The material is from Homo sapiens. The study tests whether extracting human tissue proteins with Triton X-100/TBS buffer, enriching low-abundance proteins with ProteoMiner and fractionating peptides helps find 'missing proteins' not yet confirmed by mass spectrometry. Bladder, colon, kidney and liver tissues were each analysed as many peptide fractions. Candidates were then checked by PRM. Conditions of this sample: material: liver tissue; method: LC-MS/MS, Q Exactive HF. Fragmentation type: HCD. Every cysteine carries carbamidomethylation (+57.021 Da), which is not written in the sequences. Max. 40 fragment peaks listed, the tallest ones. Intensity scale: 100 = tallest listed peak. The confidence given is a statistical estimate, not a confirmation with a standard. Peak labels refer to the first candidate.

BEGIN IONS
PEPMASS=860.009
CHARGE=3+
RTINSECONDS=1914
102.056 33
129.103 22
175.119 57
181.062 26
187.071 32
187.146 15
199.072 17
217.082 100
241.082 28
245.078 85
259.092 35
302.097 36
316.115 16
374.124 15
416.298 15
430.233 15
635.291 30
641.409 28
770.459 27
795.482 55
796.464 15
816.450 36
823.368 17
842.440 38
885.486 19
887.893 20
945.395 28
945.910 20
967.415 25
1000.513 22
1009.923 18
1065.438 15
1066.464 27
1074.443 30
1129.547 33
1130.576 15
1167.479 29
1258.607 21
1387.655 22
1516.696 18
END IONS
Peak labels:
| m/z | ion |
|---|---|
| 175.119 | y1 |
| 416.298 | y3 |
| 641.409 | y6 |
| 770.459 | y7 |
| 885.486 | y8 |
| 1000.513 | y9 |
| 1129.547 | y10 |
| 1258.607 | y11 |
| 1387.655 | y12 |
| 1516.696 | y13 |
| 823.368 | y14^2 |
| 887.893 | y15^2 |
| 945.395 | y16^2 |
| 1009.923 | y17^2 |
| 1074.443 | y18^2 |
| 1167.479 | y20^2 |
| 245.078 | b2 |
| 302.097 | b3 |
| 1065.438 | y18-H2O^2 |
| 217.082 | a2 |
| 187.071 | int. EG |
| 241.082 | int. EE-H2O |
| 259.092 | int. EE |
| 316.115 | int. EGE |
| 374.124 | int. EED |
| 102.056 | imm(E) |
Top hit: DEGEEEDEEEEEEDDEGPALKR
Confidence: secure
Modifications: none | Formula: C101H152N26O53 | Cleavages seen: 17 of 21 | Stretches of unproven order: D1-E2, G17-A19, L20-K21